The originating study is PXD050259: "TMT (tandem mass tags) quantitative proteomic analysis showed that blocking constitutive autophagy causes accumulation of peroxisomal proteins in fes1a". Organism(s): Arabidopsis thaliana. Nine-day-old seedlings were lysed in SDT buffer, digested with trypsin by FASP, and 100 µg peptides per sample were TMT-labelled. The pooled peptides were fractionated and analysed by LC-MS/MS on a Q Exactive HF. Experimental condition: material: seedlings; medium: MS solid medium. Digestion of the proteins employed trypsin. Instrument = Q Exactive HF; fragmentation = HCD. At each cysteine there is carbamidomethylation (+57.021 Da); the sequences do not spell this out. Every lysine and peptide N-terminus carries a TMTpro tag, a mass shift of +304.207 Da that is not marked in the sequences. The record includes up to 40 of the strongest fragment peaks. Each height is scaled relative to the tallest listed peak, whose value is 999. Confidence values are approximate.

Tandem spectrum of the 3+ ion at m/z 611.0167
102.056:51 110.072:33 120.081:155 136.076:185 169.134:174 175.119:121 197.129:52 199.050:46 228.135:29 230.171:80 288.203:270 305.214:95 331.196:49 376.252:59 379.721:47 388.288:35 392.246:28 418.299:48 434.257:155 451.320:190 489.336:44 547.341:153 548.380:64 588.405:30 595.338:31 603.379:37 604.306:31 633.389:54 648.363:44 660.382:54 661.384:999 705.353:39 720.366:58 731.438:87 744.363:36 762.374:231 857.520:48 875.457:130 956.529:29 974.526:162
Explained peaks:
y(1) 175.12
y(2) 288.20
y(5) 604.31
y(6) 705.35
y(7) 762.37
y(8) 875.46
y(9) 974.53
b(1) 434.26
b(2) 547.34
b(3) 661.38
y(7)-18 744.36
a(3) 633.39
int(PV-28) 169.13
int(PV) 197.13
int(LN) 228.14
imm(E) 102.06
cleaved tag 305.21
Best candidate: ELNPVVLGTSNDLR
Posterior probability: 0.99
Chemical formula: C73[13C]7H136N20[15N]2O26; Mass error: +6.1 ppm; Matched intensity: 65%; Cleavages seen: 10 of 13; Precursor neutral mass: 1830.028 Da; Stretches of unproven order: P4-V5, S10-D12